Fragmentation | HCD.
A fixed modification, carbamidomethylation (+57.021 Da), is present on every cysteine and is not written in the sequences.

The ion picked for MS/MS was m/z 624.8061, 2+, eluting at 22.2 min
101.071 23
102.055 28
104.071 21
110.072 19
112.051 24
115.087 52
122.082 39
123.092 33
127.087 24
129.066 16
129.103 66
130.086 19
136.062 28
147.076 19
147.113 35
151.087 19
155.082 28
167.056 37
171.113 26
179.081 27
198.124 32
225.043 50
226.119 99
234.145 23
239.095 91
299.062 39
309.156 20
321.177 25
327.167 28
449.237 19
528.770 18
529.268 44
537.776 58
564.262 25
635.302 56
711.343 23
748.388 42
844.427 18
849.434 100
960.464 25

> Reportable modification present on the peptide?
Modifications to report: none.

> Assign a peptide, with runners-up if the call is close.
SSPQTLADQSSK (0.99)

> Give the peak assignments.
101.07 = immonium Q, 129.10 = y1-H2O, 130.09 = y1-NH3, 147.08 = a2, 147.11 = y1, 234.15 = y2, 309.16 = int PQT-H2O, 321.18 = y3, 327.17 = int PQT, 449.24 = y4, 528.77 = y10-H2O++, 529.27 = y10-NH3++, 537.78 = y10++, 564.26 = y5, 635.30 = y6, 748.39 = y7, 849.43 = y8, 960.46 = y9-NH3

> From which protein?
Fatty acid CoA ligase Acsl3 (ACSL3, O95573), residues 352 to 363.

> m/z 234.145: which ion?
Ion y2 is the peak at m/z 234.145: the last 2 residues (SK), charge 1+.

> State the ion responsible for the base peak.
Peak m/z 849.434 -> y8: the last 8 residues (TLADQSSK), charge 1+.

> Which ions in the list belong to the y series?
y1, y2, y3, y4, y5, y6, y7, y8 and y10.